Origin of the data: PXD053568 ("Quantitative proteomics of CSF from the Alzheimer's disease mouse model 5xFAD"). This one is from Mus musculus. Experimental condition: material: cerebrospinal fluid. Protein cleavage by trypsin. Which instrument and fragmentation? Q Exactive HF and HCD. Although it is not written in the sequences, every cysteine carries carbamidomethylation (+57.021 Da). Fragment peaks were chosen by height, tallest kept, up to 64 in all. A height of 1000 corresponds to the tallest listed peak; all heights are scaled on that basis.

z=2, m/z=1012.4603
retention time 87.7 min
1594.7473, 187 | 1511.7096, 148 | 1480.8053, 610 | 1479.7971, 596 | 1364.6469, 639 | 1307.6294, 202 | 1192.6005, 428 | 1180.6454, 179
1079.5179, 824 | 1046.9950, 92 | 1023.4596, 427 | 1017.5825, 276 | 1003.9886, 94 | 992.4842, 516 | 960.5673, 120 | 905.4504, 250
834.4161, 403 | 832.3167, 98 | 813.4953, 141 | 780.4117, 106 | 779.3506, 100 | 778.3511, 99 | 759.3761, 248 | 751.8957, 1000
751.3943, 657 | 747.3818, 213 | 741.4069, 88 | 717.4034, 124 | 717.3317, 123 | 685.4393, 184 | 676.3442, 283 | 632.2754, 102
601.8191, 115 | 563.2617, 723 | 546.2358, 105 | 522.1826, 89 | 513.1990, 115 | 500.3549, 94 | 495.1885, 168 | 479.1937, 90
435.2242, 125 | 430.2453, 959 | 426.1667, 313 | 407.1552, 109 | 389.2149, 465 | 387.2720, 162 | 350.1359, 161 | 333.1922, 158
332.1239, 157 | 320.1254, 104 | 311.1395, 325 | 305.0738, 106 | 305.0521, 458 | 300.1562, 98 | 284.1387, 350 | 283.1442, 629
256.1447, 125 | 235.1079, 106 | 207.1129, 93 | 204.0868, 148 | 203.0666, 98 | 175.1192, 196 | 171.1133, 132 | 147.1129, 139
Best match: YFDSFGDLSSASAIM[Oxidation]GN[Deamidated]PK (80%) or other (20%)
Observed mass: 2022.906 Da
Peak assignments:
147.1129	y1
283.1442	a2
311.1395	b2
320.1254	internal FGD
350.1359	internal FDS
426.1667	b3
495.1885	b4-18
513.1990	b4
546.2358	y5-17
563.2617	y5
676.3442	y6
747.3818	y7
832.3167	b7
834.4161	y8
905.4504	y9
992.4842	y10
1079.5179	y11
1192.6005	y12
1307.6294	y13
1364.6469	y14
1511.7096	y15